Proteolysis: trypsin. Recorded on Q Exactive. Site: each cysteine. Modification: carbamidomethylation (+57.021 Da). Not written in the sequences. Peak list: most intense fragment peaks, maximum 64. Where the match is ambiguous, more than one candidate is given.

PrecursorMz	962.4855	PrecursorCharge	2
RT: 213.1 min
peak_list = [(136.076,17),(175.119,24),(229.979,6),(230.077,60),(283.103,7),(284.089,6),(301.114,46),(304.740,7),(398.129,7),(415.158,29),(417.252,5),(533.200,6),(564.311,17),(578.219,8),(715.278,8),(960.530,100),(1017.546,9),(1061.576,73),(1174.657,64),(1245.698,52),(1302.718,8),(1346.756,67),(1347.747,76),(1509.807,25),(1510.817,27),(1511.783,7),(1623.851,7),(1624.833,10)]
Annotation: y1 +R at 175.119, y4 +FLE at 564.311, y7 +PLW at 960.530, y8 +T at 1061.576, y9 +L at 1174.657, y10 +A at 1245.698, y11 +T at 1346.756, y12 +Y at 1509.807, y13 +N at 1623.851, b2 +ND at 230.077, b3 +A at 301.114, b4 +N at 415.158, b5 +Y at 578.219, b3-18 at 283.103, b3-17 at 284.089, b4-17 at 398.129, Imm-Y at 136.076, y12 isotope at 1510.817
First choice: NDANYTALTPLWFLER
Certainty: high
Monoisotopic mass: 1922.9527 Da
Precursor error: +2.0 ppm
Explained intensity: 82%
Cleavages seen: 10 of 15
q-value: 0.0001
Observed mass: 1922.956 Da
Order taken from the database: N1-D2, P10-W12, F13-E15